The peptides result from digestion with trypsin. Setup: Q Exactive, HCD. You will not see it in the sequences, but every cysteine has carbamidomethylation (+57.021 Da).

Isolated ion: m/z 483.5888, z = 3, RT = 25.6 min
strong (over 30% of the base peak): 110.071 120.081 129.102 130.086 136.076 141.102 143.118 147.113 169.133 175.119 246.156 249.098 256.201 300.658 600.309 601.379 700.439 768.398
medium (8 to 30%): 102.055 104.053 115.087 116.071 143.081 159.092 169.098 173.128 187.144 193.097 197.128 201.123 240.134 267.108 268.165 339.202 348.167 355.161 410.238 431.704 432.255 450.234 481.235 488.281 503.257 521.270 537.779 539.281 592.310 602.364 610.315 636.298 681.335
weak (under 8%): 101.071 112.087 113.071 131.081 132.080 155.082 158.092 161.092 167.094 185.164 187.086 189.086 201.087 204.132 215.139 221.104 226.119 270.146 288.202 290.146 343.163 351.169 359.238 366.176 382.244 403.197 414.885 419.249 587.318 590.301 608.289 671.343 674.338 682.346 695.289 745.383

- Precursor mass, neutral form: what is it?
  1447.745 Da [(m/z − 1.00728) × 3].

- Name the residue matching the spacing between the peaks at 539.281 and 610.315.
  Gap 71.034: alanine (A), residue mass 71.037.

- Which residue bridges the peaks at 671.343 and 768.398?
  The interval measures 97.055 and matches proline (P), residue mass 97.053.

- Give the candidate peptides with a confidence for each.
  EAAPVAAAPAPAADAR, probability 0.99

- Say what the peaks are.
  102.055 is a1; 112.087 is imm R-17; 158.092 is y1-17; 175.119 is y1; 201.087 is b2; 240.134 is internal-AAP; 246.156 is y2; 268.165 is internal-APV; 300.658 is y6^2; 339.202 is internal-AAPV; 351.169 is b4-18; 355.161 is internal-PAAD; 410.238 is internal-PVAAA; 450.234 is b5-18; 503.257 is y5; 521.270 is b6-18; 539.281 is b6; 592.310 is b7-18; 600.309 is y6; 610.315 is b7; 671.343 is y7; 768.398 is y8

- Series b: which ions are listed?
  b2, b6 and b7.

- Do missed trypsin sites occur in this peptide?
  Zero missed sites.